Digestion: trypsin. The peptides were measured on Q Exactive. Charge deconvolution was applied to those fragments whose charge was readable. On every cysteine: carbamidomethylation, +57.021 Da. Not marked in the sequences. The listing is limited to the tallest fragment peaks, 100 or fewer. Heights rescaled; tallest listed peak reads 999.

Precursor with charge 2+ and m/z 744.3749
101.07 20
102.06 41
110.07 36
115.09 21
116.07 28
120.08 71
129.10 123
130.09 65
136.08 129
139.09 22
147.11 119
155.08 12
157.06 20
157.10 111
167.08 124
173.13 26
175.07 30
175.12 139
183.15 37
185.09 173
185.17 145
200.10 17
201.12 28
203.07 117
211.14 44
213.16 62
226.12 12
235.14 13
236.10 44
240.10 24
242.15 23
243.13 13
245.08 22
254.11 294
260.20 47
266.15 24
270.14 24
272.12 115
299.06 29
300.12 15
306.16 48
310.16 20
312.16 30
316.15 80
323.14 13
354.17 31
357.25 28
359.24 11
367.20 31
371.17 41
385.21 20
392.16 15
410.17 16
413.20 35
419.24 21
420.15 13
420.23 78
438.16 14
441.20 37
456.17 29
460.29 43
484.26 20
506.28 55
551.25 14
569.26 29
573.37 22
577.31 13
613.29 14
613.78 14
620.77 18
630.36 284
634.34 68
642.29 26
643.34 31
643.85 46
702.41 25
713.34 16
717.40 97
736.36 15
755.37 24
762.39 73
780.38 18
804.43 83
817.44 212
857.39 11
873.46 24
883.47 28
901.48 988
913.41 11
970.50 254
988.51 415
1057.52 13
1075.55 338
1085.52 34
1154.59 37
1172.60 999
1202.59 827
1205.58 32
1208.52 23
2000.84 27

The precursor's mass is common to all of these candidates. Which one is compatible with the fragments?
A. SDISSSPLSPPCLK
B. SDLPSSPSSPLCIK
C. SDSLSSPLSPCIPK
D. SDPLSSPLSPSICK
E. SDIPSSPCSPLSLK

Select B (SDLPSSPSSPLCIK).

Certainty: 0.99
Assigned peaks: 129.10 [y1-H2O] | 130.09 [y1-NH3] | 147.11 [y1] | 157.10 [internal PS-CO] | 167.08 [internal PS-H2O] | 175.07 [a2] | 183.15 [internal LP-CO] | 185.09 [internal PS] | 203.07 [b2] | 211.14 [internal LP] | 254.11 [internal PSS-H2O] | 260.20 [y2] | 272.12 [internal PSS] | 316.15 [b3] | 371.17 [internal PLC] | 385.21 [a4] | 413.20 [b4] | 420.23 [y3] | 484.26 [internal PLCI] | 569.26 [b6-H2O] | 630.36 [y5] | 634.34 [y12-H2O²⁺] | 642.29 [internal PSSPLC] | 643.34 [y12²⁺] | 643.85 [y12²⁺ isotope] | 717.40 [y6] | 804.43 [y7] | 883.47 [y8-H2O] | 901.48 [y8] | 970.50 [y9-H2O] | 988.51 [y9] | 1075.55 [y10] | 1154.59 [y11-H2O] | 1172.60 [y11]